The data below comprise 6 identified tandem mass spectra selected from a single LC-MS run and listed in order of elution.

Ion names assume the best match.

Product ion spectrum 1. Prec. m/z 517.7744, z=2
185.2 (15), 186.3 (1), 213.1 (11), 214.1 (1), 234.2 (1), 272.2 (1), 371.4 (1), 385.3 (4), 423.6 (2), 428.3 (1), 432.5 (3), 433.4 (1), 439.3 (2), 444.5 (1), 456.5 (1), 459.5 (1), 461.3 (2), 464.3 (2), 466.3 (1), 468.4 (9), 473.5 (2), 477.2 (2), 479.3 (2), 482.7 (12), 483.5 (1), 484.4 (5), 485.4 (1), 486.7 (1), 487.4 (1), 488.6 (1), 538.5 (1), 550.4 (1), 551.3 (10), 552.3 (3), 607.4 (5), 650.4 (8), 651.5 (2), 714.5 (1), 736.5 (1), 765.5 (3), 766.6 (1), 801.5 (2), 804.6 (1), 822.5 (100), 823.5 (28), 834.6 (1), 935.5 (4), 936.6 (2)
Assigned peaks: y5 (551.3) | y6 +V (650.4) | y7 +D (765.5) | y8 +G (822.5) | y9 +I (935.5) | y9++ (468.4) | b2 +VI (213.1) | b4 +GD (385.3) | b5 +V (484.4) | a2 (185.2) | b5 isotope (485.4) | y5 isotope (552.3) | y6 isotope (651.5) | y7 isotope (766.6) | y8 isotope (823.5) | y9 isotope (936.6)
Suggested sequence: VIGDVSTESK [99%]
Matched intensity: 78%
Order not fixed by the main ion series: S6-K10

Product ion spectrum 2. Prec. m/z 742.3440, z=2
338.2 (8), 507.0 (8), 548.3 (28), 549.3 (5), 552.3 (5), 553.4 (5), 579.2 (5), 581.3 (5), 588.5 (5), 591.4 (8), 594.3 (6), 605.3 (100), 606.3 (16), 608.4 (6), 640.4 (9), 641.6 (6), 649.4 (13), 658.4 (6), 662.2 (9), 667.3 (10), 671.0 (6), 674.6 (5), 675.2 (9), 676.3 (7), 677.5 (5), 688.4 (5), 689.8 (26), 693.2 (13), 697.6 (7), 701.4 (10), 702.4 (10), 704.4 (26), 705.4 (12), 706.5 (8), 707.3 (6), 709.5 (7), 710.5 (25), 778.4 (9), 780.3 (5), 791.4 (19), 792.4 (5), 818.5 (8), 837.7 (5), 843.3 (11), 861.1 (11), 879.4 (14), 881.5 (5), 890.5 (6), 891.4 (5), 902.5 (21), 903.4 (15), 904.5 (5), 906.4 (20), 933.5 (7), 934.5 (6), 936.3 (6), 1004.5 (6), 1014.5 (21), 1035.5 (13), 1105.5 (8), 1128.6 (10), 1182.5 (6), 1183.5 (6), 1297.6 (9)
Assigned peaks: y2 +YR (338.2) | y4 +PL (548.3) | y5 +G (605.3) | y6 +V (704.4) | y7 +S (791.4) | y8 +D (906.4) | y9 +E (1035.5) | y10 +M(+15.99) (1182.5) | y11 +D (1297.6) | y11++ (649.4) | b6 (693.2) | b7 +S (780.3) | b8 +V (879.4) | b9 +G (936.3) | y11-H2O++ (640.4) | y12-H2O++ (689.8) | b6-H2O (675.2) | y4 isotope (549.3) | y5 isotope (606.3) | y6 isotope (705.4) | y7 isotope (792.4) | y10 isotope (1183.5)
Suggested sequence: SVDM(+15.99)EDSVGPLYR [99%]
Matched intensity: 51%
Order not fixed by the main ion series: S1-V2, P10-L11, Y12-R13

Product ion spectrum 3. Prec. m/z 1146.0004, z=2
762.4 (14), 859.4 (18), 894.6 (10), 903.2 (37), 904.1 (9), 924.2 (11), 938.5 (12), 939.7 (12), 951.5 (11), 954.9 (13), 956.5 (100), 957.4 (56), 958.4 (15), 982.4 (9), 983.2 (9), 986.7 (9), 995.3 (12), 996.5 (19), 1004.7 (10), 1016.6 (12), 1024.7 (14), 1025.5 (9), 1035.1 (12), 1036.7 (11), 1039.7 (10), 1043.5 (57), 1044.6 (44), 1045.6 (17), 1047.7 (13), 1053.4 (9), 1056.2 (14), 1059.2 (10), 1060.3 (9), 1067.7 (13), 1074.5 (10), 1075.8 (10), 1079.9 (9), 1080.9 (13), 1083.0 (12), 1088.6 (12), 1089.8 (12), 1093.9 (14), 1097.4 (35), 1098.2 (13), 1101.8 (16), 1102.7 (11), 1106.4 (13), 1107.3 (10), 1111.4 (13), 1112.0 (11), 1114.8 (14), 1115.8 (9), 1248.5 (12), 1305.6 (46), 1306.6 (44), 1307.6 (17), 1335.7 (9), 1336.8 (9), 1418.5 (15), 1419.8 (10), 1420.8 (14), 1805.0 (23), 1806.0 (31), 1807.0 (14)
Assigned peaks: y6 (762.4) | y7 +P (859.4) | y8 +P (956.5) | y9 +S (1043.5) | y11 +FD (1305.6) | y16 (1805.0) | y16++ (903.2) | y18++ +GW (1024.7) | b11 (1248.5) | b12 +S (1335.7) | y8 isotope (957.4) | y9 isotope (1044.6) | y11 isotope (1306.6) | b12 isotope (1336.8) | y16 isotope (1806.0)
Suggested sequence: ENGWPTSTIFDSPPQNDDDR [90%]
Matched intensity: 46%
Order not fixed by the main ion series: E1-N2, G3-W4, P5-I9, F10-D11, Q15-R20

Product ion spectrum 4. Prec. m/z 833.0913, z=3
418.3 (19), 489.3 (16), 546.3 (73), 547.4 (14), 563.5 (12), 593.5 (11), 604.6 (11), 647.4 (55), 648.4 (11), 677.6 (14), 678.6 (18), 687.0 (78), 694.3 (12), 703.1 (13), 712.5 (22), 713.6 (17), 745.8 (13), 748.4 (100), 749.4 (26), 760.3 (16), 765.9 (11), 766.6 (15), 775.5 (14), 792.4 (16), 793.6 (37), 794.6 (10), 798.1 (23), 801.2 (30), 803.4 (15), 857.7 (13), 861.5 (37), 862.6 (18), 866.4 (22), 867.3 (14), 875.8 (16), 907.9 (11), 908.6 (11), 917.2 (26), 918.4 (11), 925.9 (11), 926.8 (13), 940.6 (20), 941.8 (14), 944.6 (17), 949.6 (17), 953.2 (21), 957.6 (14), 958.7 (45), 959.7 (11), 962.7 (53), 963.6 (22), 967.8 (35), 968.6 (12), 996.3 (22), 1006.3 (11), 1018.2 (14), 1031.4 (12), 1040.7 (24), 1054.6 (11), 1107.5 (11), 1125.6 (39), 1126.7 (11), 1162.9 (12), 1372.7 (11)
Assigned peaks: y3 +NER (418.3) | y4 +A (489.3) | y5 +G (546.3) | y6 +T (647.4) | y7 +T (748.4) | y8 +L (861.5) | y9 +T (962.7) | y10 +Y (1125.6) | y10++ (563.5) | y17++ (953.2) | b6 (593.5) | b8 +TV (793.6) | b9 +F (940.6) | b10 +N (1054.6) | b13 +GNF (1372.7) | b13++ (687.0) | b16++ +YTL (875.8) | b20++ (1040.7) | y10-H2O (1107.5) | b8-H2O (775.5) | b12-H2O++ (604.6) | b18-H2O++ (967.8) | b7 or y12++ (694.3) | y5 isotope (547.4) | y6 isotope (648.4) | y7 isotope (749.4) | b8 isotope (794.6) | y8 isotope (862.6) | b9 isotope (941.8) | y9 isotope (963.6) | y10 isotope (1126.7)
Suggested sequence: HALGTITVFNGNFYTLTTGANER [99%]
Matched intensity: 61%
Order not fixed by the main ion series: H1-I6, T7-V8, G11-F13, N21-R23

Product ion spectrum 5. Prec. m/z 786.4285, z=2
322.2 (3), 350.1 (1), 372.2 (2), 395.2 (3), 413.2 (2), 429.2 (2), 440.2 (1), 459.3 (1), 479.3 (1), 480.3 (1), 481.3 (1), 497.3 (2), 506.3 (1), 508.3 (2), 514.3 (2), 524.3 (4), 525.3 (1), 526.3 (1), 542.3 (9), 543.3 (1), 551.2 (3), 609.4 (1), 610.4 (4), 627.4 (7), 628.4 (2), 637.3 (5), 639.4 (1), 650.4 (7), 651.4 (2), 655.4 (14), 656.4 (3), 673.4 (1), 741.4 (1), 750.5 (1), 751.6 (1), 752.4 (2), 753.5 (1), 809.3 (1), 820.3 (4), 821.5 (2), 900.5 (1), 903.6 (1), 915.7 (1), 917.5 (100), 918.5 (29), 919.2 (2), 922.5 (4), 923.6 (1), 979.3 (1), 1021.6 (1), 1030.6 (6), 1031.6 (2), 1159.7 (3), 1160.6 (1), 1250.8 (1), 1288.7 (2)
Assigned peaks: y2 +FR (322.2) | y4 +ND (551.2) | y5 +V (650.4) | y7 +GI (820.3) | y8 +P (917.5) | y9 +I (1030.6) | y10 +E (1159.7) | b5 (542.3) | b6 +I (655.4) | b9 +PGI (922.5) | b4-H2O (395.2) | b5-H2O (524.3) | b6-H2O (637.3) | a5 (514.3) | a6 (627.4) | b5-H2O isotope (525.3) | b5 isotope (543.3) | y5 isotope (651.4) | b6 isotope (656.4) | y7 isotope (821.5) | y8 isotope (918.5) | b9 isotope (923.6) | y9 isotope (1031.6) | y10 isotope (1160.6)
Suggested sequence: LGIEEIPGIVNDFR [99%]
Matched intensity: 82%
Order not fixed by the main ion series: L1-E4, G8-I9, N11-D12, F13-R14

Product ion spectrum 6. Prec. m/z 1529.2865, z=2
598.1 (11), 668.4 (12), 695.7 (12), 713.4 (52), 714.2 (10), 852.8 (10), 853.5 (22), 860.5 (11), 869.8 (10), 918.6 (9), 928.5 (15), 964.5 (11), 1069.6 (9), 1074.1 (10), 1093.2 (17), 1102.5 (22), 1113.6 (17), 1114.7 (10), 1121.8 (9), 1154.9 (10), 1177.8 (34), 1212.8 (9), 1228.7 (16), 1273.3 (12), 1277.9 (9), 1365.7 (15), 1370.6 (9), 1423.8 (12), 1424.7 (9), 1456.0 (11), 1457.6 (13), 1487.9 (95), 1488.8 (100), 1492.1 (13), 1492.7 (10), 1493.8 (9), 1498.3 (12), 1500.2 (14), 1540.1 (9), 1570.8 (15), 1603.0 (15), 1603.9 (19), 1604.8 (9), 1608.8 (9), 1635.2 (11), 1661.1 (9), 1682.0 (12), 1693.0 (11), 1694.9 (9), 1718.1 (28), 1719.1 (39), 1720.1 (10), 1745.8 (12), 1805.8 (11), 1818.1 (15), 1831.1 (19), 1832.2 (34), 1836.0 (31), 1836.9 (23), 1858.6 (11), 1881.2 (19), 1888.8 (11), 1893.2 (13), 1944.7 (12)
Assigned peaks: y7 (713.4) | y8 +F (860.5) | y11 +GM(+15.99)L (1177.8) | y14 +PNV (1487.9) | y15 +D (1603.0) | y16 +D (1718.1) | y17 +L (1831.1) | b13 (1456.0) | b14 +D (1570.8) | b17 +PNV (1881.2) | b8-NH3 (853.5) | y14 isotope (1488.8)
Suggested sequence: QVVALC(+57.02)QAPFLLDDPNVGM(+15.99)LFPADAIAR [90%]
Matched intensity: 38%
Order not fixed by the main ion series: Q1-L11, P15-V17, G18-L20, P22-R28

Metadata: Species of origin: Arabidopsis thaliana. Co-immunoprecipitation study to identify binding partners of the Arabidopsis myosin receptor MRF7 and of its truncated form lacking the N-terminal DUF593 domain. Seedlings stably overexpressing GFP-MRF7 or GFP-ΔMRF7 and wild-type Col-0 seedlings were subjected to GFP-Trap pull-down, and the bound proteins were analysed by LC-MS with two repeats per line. Conditions of this sample: strain: Col-0; material: whole seedlings; genotype: overexpression of GFP-ΔMRF7 (lacking DUF593); treatment: GFP-Trap pull-down; time: 2 weeks; medium: half-strength MS agar; extract: GFP-Trap co-immunoprecipitate, in-gel trypsin digest. The digesting enzyme was trypsin. The fragmentation method was CID, and the measurements were made on LTQ Orbitrap Velos. Fragment masses are of low resolution, good to about 0.5 m/z.